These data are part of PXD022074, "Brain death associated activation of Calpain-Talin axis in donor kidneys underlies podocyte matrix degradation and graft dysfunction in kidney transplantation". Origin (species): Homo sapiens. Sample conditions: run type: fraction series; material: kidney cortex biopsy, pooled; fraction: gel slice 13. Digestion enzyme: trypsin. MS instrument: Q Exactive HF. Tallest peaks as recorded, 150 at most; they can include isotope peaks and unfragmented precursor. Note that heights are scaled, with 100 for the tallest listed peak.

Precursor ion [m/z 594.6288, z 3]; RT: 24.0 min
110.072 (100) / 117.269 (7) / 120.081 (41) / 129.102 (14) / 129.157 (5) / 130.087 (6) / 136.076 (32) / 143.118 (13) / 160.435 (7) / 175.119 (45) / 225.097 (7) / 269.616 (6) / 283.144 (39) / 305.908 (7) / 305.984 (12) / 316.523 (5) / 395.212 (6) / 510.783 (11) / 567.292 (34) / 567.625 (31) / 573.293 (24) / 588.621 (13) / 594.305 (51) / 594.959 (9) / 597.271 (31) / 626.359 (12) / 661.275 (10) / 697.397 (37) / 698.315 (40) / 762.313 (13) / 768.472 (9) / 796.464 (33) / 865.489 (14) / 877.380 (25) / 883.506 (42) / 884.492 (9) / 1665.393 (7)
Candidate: AVGRLEAVSHTSDM(ox)HR
Confidence: strong
Modifications: oxidation on M14
Elemental formula: C72H120N26O25S
Calculated mass: 1780.8639 Da
Mass error: +0.4 ppm
Share of listed intensity explained: 57%
Bond coverage: 7 of 15
Organism: Homo sapiens
Order not shown by the fragments: A1-E6, S12-H15
What each peak is: H immonium = 110.072 | a2 = 143.118 | y1 = 175.119 | internal SH = 225.097 | y3-64 = 395.212 | b10(2+) = 510.783 | precursor-64(3+) = 573.293 | precursor-18(3+) = 588.621 | y5-64 = 597.271 | b6 = 626.359 | y5 = 661.275 | b7 = 697.397 | y6-64 = 698.315 | y6 = 762.313 | a8 = 768.472 | b8 = 796.464 | b9-18 = 865.489 | b9 = 883.506